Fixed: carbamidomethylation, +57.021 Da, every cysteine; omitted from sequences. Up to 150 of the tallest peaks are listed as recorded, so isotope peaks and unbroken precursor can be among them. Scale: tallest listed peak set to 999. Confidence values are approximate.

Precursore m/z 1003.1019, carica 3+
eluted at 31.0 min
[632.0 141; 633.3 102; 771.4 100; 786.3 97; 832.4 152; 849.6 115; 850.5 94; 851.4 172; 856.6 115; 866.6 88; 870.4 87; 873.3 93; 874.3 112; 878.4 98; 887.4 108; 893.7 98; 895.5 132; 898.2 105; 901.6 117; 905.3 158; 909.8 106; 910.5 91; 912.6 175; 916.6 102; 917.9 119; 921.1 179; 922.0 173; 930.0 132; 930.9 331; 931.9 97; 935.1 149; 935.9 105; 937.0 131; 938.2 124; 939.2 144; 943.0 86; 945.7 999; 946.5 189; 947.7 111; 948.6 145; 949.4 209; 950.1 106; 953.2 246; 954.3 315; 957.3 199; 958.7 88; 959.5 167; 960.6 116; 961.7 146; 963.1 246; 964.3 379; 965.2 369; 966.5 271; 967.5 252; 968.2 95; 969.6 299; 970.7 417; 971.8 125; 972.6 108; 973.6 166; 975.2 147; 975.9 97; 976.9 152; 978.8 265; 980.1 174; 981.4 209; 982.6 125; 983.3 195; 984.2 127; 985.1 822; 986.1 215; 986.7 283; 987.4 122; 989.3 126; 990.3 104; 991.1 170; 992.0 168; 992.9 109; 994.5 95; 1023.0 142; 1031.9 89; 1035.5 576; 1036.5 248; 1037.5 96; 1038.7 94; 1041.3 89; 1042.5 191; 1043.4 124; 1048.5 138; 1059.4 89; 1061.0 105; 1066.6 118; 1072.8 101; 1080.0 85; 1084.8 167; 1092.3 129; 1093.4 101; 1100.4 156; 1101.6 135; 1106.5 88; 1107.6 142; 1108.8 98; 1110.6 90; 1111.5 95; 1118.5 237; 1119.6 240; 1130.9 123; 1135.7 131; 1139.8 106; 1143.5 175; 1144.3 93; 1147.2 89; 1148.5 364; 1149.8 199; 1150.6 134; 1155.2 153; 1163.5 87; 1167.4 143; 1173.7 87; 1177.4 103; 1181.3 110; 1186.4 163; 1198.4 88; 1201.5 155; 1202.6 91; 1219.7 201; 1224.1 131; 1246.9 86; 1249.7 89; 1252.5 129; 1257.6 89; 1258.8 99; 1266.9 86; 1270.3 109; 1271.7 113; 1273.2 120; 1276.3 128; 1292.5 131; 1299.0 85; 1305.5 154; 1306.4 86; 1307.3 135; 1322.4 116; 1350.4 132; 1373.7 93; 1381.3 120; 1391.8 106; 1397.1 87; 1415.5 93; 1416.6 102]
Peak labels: 633.3 -> y7, 964.3 -> y10 +DTD, 1035.5 -> y11 +A, 1148.5 -> y12 +L, 1219.7 -> y13 +A, 945.7 -> y19++, 1036.5 -> y11 13C
Best hit: EDEKGDDVDDPEN[Deamidated]QNSALADTDASGGLTK (doubtful); else EDEKGDDVDDPENQN[Deamidated]SALADTDASGGLTK (doubtful); else EDEKGDDVDDPENQ[Deamidated]NSALADTDASGGLTK (doubtful)
Localization is not certain.
Organism: Homo sapiens

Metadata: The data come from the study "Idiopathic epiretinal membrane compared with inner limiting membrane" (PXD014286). Derived from Homo sapiens. Proteolysis was carried out with trypsin. Mass spectrometer: Orbitrap Fusion. Fragmentation method: CID. Fragment tolerance: 0.5 m/z.